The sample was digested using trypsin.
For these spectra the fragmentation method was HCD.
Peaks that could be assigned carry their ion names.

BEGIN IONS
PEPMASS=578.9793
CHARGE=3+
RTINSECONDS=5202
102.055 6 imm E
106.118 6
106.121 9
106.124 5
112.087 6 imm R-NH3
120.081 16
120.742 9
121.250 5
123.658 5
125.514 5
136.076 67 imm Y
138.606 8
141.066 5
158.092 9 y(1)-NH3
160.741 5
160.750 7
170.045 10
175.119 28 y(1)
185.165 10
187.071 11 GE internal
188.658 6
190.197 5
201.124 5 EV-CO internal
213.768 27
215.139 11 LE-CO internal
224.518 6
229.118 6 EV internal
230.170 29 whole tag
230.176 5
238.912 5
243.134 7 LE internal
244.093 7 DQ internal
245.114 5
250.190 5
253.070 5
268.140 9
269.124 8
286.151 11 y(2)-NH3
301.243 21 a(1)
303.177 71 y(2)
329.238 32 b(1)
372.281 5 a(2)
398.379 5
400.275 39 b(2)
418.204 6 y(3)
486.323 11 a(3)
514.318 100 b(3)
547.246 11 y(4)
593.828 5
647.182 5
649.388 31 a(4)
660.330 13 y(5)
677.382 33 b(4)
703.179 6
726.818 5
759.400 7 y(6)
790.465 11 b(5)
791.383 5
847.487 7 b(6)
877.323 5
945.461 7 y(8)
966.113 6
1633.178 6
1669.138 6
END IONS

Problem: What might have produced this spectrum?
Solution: (tmt)-VANYLGEVLEDQR
Conf.: 99%

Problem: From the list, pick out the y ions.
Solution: y1, y2, y3, y4, y5, y6 and y8.

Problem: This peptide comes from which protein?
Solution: V-type proton ATPase subunit C (Vha44, Q9V7N5), residues 73 to 85.

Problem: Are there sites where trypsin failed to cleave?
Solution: Zero missed sites.

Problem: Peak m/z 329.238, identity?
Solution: Ion: b(1). m/z: 329.238. Corresponds to the first residue (V), charge 1+.